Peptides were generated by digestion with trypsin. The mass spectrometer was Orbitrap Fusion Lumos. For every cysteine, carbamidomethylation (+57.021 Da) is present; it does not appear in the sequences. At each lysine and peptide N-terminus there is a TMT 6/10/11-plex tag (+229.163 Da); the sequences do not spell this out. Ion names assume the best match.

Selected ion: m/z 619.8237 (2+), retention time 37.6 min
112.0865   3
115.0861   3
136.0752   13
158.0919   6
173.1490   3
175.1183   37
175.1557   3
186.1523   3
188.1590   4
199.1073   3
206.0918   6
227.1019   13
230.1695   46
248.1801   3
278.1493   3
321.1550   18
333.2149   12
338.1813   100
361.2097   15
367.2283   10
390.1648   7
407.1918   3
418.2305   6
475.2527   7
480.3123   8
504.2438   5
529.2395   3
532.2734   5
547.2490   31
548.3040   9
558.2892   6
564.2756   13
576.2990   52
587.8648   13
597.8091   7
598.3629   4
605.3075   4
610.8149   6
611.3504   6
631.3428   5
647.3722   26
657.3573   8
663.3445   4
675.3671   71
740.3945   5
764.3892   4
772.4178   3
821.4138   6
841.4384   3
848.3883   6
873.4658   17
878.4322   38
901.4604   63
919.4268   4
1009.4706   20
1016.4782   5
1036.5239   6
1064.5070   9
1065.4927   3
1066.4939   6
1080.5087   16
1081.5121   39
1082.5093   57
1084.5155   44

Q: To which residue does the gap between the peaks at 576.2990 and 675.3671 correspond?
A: The two peaks differ by 99.0681; this matches valine (V), residue mass 99.0684.

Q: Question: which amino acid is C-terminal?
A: Arginine (R)

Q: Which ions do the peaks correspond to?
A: 112.0865 (immonium R-NH3); 136.0752 (immonium Y); 158.0919 (y1-NH3+); 175.1183 (y1+); 199.1073 (internal PE-CO); 227.1019 (internal PE); 230.1695 (intact tag); 321.1550 (y2-NH3+); 333.2149 (a1+); 338.1813 (y2+); 361.2097 (b1+); 390.1648 (internal PEY); 418.2305 (b2+); 475.2527 (b3+); 547.2490 (y4-NH3+); 548.3040 (a4+); 558.2892 (b4-H2O+); 564.2756 (y4+); 576.2990 (b4+); 610.8149 (prec-H2O++); 647.3722 (a5+); 657.3573 (b5-H2O+); 663.3445 (y5+); 675.3671 (b5+); 764.3892 (y6+); 772.4178 (b6+); 821.4138 (y7+); 873.4658 (a7+); 878.4322 (y8+); 901.4604 (b7+)

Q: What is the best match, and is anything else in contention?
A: MGGTVPEYR
Est. probability: 99%

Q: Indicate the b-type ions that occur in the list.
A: b1, b2, b3, b4, b5, b6 and b7.

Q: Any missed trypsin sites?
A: There are none.